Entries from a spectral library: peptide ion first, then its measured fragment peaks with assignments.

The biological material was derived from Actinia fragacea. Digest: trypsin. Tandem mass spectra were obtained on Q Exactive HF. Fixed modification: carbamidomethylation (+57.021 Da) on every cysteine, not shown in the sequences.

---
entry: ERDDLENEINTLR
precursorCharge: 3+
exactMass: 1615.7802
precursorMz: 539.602
mz: [101.071, 102.055, 104.053, 110.071, 120.081, 129.102, 130.086, 133.043, 136.076, 147.112, 157.133, 173.128, 175.119, 197.128, 201.123, 210.253, 215.139, 216.097, 226.082, 228.134, 229.118, 232.075, 244.093, 288.202, 389.250, 486.264, 503.292, 516.203, 574.292, 616.377, 629.287, 637.831, 745.417, 758.329, 847.393, 859.465, 872.373, 893.458, 973.419, 1001.413]
height: [12, 53, 12, 24, 52, 35, 13, 10, 33, 17, 26, 11, 29, 12, 12, 18, 14, 13, 15, 11, 10, 11, 12, 15, 11, 15, 100, 55, 12, 45, 37, 10, 13, 34, 13, 20, 21, 15, 12, 19]
ion: [null, "a1", null, null, null, null, null, null, null, null, null, null, "y1", "TL-H2O internal", "DL-CO internal", null, "TL internal", "NT internal", "EN-H2O internal", "IN internal", "DL internal", null, "EN internal", "y2", "y3", "y4-NH3", "y4", "b4", null, "y5", "b5", null, "y6", "b6", null, "y7", "b7", null, "a8", "b8"]
Assignment confidence: 99%

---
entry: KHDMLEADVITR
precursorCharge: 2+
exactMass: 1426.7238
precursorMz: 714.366
mz: [110.071, 129.102, 136.075, 147.112, 158.092, 175.118, 210.789, 210.801, 231.123, 244.992, 245.127, 249.133, 253.092, 266.160, 294.179, 366.801, 381.186, 391.232, 410.327, 488.316, 497.214, 500.279, 512.205, 514.269, 540.173, 542.225, 583.111, 603.344, 650.318, 674.374, 680.695, 688.334, 705.859, 737.326, 803.420, 846.370, 916.503, 1047.545, 1162.575, 1299.611]
height: [37, 20, 7, 22, 13, 13, 16, 13, 38, 6, 10, 6, 20, 13, 9, 7, 8, 100, 6, 21, 7, 37, 7, 7, 9, 20, 6, 6, 41, 15, 6, 7, 8, 8, 25, 7, 20, 36, 67, 7]
ion: ["immonium H", null, null, null, "y1-NH3", "y1", null, null, null, null, null, "b2-NH3", "HD internal", "b2", null, null, "b3", null, null, "y4", "HDML internal", null, null, null, null, null, null, "y5", "y11^2+", "y6", null, null, null, "b6-NH3", "y7", null, "y8", "y9", "y10", null]
Assignment confidence: 99%